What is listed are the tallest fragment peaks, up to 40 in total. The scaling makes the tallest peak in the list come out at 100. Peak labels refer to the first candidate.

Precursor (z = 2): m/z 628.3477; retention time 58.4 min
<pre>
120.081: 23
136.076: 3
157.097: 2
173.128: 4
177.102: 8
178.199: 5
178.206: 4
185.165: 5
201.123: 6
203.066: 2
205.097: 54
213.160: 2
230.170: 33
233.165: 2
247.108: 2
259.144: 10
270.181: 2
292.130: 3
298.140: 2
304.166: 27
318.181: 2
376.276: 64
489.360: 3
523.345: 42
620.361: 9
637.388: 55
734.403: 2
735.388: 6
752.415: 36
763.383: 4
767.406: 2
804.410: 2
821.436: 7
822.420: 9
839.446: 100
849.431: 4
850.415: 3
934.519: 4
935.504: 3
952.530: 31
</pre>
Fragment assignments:
m/z 376.276: y1 +K[TMT6plex]
m/z 523.345: y2 +F
m/z 637.388: y3 +N
m/z 752.415: y4 +D
m/z 839.446: y5 +S
m/z 952.530: y6 +L
m/z 205.097: b2 +FG
m/z 304.166: b3 +V
m/z 620.361: y3-NH3
m/z 734.403: y4-H2O
m/z 735.388: y4-NH3
m/z 821.436: y5-H2O
m/z 822.420: y5-NH3
m/z 934.519: y6-H2O
m/z 935.504: y6-NH3
m/z 177.102: a2
m/z 157.097: internal GV
m/z 173.128: internal LS-CO
m/z 185.165: internal VL-CO
m/z 201.123: internal LS
m/z 203.066: internal SD
m/z 213.160: internal VL
m/z 270.181: internal GVL
m/z 120.081: immonium F
m/z 230.170: intact tag
Putative IDs:
* FGVLSDNFK[TMT6plex], 0.99
PTMs: a TMT 6/10/11-plex tag on K9; Share of listed intensity explained: 91%; Bonds covered: 7 of 8; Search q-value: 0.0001; Source protein: Amidophosphoribosyltransferase (Ppat, Q8CIH9); Protein's organism: Mus musculus; Precursor neutral mass: 1254.681 Da; Order taken from the database: F1-G2

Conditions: The sample is from Mus musculus. The peptides come from proteins digested with trypsin. Setup: Orbitrap Fusion Lumos, HCD.